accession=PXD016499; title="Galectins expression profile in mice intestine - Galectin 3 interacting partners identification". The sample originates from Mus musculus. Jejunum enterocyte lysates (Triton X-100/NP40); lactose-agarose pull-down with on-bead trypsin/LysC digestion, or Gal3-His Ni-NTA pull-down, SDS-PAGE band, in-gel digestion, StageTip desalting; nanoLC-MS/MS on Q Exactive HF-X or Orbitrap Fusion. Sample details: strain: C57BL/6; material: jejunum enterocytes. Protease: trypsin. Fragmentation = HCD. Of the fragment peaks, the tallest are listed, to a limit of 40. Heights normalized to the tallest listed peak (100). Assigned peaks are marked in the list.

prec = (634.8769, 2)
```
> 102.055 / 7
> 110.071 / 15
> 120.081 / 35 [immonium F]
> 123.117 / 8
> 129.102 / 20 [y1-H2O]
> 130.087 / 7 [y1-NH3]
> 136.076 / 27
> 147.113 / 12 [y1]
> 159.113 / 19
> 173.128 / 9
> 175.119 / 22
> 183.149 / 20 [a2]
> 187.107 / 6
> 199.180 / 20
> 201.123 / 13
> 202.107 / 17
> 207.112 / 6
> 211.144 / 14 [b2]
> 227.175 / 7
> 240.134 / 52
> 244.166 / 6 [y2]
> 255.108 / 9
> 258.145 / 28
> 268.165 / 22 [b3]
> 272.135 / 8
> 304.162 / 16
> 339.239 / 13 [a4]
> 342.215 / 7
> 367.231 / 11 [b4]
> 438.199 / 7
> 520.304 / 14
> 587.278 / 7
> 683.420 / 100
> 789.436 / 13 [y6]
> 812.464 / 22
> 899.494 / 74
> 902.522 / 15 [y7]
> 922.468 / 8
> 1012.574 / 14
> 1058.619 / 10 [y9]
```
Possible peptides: {"[+26.0157]-LAGVINFQRPK": 0.80}